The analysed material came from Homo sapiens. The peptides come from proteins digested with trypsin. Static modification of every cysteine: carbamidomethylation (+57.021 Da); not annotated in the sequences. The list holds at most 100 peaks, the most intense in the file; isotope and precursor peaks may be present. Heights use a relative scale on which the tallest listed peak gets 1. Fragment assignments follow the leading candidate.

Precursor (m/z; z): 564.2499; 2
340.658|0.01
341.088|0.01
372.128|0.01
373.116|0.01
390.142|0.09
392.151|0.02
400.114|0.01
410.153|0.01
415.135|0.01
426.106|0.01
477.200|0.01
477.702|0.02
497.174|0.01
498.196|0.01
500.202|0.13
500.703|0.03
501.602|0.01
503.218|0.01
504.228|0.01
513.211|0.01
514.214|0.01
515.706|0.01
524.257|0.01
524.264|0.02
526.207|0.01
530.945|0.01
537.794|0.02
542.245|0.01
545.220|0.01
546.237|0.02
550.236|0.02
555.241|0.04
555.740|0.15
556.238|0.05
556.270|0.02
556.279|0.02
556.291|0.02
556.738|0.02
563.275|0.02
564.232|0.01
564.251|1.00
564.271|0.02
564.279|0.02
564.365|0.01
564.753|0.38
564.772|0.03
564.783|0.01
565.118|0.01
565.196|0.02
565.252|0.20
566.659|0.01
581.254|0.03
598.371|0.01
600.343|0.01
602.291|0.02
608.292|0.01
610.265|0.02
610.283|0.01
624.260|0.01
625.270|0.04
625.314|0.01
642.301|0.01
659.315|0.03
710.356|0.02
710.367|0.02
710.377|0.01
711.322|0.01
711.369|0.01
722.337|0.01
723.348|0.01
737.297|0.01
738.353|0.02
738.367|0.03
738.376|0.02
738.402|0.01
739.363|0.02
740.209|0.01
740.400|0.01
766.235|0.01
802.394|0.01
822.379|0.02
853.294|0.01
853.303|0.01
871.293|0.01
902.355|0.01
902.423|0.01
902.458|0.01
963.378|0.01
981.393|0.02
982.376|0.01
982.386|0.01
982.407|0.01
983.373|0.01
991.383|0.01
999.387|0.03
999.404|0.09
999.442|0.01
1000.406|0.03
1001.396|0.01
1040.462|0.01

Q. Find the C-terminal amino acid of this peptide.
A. K = lysine.

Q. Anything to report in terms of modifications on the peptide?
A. Yes, list phosphorylation on Y3 and phosphorylation on Y7.

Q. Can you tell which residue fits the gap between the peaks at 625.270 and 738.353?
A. The two peaks differ by 113.083; this matches leucine or isoleucine (L/I), residue mass 113.084.

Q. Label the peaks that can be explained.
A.
390.142 y2 +Y(+79.97)K
503.218 y3 +L
602.291 y4 +V
659.315 y5 +G
902.355 y6 +Y(+79.97)
999.404 y7 +P
500.202 y7²⁺
526.207 b4
625.270 b5 +V
738.353 b6 +L
981.393 b7 +Y(+79.97)
372.128 y2-H2O
373.116 y2-NH3
642.301 y5-NH3
982.376 y7-NH3
963.378 b7-H2O
710.367 a6
555.241 prec-H2O²⁺
555.740 prec-NH3²⁺
564.251 prec²⁺
341.088 internal-PY(+79.97)
513.211 internal-Y(+79.97)GVL
610.265 internal-PY(+79.97)GVL
853.294 internal-PY(+79.97)GVLY(+79.97)
500.703 y7²⁺ M+1
556.238 prec-NH3²⁺ M+1
711.369 a6 M+1
983.373 y7-NH3 M+1
1000.406 y7 M+1

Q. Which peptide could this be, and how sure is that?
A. KPY(+79.97)GVLY(+79.97)K
Reliability: high, 99%

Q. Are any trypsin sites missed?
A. Zero.